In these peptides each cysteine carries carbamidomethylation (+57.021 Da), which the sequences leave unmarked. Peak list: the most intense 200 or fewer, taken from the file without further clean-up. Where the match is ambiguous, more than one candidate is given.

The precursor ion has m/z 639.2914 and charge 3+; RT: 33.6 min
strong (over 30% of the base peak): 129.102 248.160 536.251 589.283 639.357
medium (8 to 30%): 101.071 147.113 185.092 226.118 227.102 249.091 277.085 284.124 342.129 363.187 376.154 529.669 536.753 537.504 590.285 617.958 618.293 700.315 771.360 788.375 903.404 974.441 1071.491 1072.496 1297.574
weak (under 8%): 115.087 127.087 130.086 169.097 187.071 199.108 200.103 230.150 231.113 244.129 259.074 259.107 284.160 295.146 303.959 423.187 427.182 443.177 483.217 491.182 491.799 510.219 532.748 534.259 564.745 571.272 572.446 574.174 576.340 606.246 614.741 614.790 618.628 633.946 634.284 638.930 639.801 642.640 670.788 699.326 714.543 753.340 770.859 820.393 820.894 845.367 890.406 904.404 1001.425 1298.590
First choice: M[Oxidation]EVDKPEPADAQPEDTK
How sure: confident
Mods: oxidation on M1
Share of listed intensity explained: 75%
Protein: Histone acetyltransferase p300 (Ep300, B2RWS6)
Residues: 981-997
Species: Mus musculus
Measured neutral mass: 1914.852 Da
Stretches of unproven order: M1-E2, K5-E7, A11-Q12, P13-E14
Peak identities:
- 147.11: y_1
- 248.16: y_2
- 363.19: y_3
- 589.28: y_5
- 295.15: y_5++
- 788.38: y_7
- 903.40: y_8
- 974.44: y_9
- 1071.49: y_10
- 536.25: y_10++
- 770.86: y_14++
- 820.39: y_15++
- 277.09: b_2
- 376.15: b_3
- 491.18: b_4
- 845.37: b_7
- 423.19: b_7++
- 564.75: b_10++
- 129.10: y_1-H2O
- 130.09: y_1-NH3
- 230.15: y_2-H2O
- 571.27: y_5-H2O
- 699.33: y_6-H2O
- 700.32: y_6-NH3
- 259.07: b_2-H2O
- 427.18: b_4-CH4SO
- 249.09: a_2
- 617.96: precursor-CH4SO+++
- 169.10: int(PA)
- 187.07: int(AD)
- 199.11: int(PE-CO)
- 200.10: int(AQ)
- 226.12: int(QP)
- 227.10: int(PE)
- 244.13: int(DK)
- 284.12: int(PAD)
- 342.13: int(PED)
- 443.18: int(PEDT)
- 483.22: int(PADAQ)
- 510.22: int(PEPAD)
- 101.07: imm Q
- 536.75: y_10++ 13C
- 590.29: y_5 13C
- 618.29: precursor-CH4SO+++ 13C
- 618.63: precursor-CH4SO+++ 13C2
- 820.89: y_15++ 13C
- 904.40: y_8 13C
- 1072.50: y_10 13C

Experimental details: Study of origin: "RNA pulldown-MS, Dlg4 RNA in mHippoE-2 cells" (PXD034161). The sample analysed here came from Mus musculus. Sample details: strain: mHippoE-2; material: hippocampal cell line lysate; extract: RNA pulldown, streptavidin-agarose, biotin elution. Protease: trypsin. Recorded on Q Exactive HF.